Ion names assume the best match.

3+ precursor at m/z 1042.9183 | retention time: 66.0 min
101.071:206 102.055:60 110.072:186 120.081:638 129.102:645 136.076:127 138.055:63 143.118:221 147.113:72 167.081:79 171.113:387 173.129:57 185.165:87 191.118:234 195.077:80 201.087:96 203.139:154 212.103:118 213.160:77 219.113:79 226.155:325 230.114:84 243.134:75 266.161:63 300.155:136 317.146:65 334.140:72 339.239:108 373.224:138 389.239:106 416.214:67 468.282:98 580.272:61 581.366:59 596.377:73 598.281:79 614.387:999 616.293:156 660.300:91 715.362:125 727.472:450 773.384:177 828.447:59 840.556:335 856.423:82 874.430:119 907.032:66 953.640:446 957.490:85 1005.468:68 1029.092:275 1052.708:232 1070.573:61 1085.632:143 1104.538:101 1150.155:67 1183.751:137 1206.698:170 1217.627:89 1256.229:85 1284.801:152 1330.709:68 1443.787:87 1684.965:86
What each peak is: {"y1 +K": 147.113, "y3 +LE": 389.239, "y5 +PK": 614.387, "y6 +L": 727.472, "y7 +I": 840.556, "y8 +L": 953.640, "y9 +V": 1052.708, "y10 +M": 1183.751, "y11 +T": 1284.801, "y15": 1684.965, "y16^2 +K": 907.032, "y18^2 +PF": 1029.092, "y19^2 +L": 1085.632, "y20^2 +E": 1150.155, "y21^2 +L": 1206.698, "y22^2 +V": 1256.229, "b2 +VA": 171.113, "b3 +E": 300.155, "b6 +STQ": 616.293, "b7 +V": 715.362, "b8 +L": 828.447, "b9 +E": 957.490, "b10 +L": 1070.573, "y1-18": 129.102, "y5-18": 596.377, "b6-18": 598.281, "a2": 143.118, "internal-VL-28": 185.165, "internal-AE": 201.087, "internal-TQ-18": 212.103, "internal-VL": 213.160, "internal-PK": 226.155, "internal-TQ": 230.114, "internal-LE": 243.134, "internal-STQ": 317.146, "internal-LPK": 339.239, "internal-PFK": 373.224, "internal-STQV": 416.214, "internal-PKLE": 468.282, "internal-PFKGDD": 660.300, "imm(Q)": 101.071, "imm(E)": 102.055, "imm(F)": 120.081}
Assignment: VAESTQVLELPFKGDDITMVLILPKLEK (99%)
Molecular formula: C143H240N32O43S
Error: +1.1 ppm
Explained intensity: 80%
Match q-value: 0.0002
Protein: Antithrombin-III (SERPINC1, P41361)
Position in protein: 296-323
Organism: Bos taurus

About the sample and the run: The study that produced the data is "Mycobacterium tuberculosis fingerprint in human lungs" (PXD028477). The study covers Homo sapiens and Mycobacterium tuberculosis H37Rv. Experimental condition: material: exhaled breath condensate; extract: total protein, trypsin digest. Proteolytic enzyme: trypsin. Spectrometer: Q Exactive HF-X.